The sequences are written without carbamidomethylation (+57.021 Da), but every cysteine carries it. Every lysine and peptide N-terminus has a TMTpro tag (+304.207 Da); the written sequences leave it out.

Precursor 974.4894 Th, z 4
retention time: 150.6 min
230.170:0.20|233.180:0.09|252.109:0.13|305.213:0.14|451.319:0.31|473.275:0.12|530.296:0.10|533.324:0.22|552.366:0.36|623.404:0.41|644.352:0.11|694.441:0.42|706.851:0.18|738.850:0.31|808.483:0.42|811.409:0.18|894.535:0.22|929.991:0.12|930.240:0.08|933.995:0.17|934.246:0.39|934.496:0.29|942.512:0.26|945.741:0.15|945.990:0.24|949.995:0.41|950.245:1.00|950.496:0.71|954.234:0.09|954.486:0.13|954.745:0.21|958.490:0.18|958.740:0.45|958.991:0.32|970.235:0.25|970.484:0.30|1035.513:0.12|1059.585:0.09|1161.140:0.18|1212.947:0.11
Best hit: LDESM(ox)ERPES(ph)PKEFLDLDNHNAATK, 65% / LDES(ph)M(ox)ERPESPKEFLDLDNHNAATK, 25%
Protein's organism: Homo sapiens
Labelled peaks for the first candidate:
ion	m/z
tag ion	305.213
y1	451.319
y6++	473.275
y7++	530.296
b2	533.324
y2	552.366
y3	623.404
y9++	644.352
y4	694.441
b10-H3PO4++	738.850
y5	808.483
parent-H3PO4++++	949.995
parent-H3PO4++++ isotope	950.245
parent-H3PO4++++ 2nd isotope	950.496
parent-CH4SO++++	958.490
parent-CH4SO++++ isotope	958.740
parent-CH4SO++++ 2nd isotope	958.991
parent-NH3++++	970.235
parent-NH3++++ isotope	970.484
y7	1059.585
y15++	1161.140

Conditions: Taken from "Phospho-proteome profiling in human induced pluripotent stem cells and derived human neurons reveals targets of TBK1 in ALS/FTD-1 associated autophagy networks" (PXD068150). Sample source (organism): Homo sapiens. Experimental condition: method: TMTpro 18-plex, Orbitrap HCD MS2. Protein cleavage by trypsin. The method of fragmentation was HCD.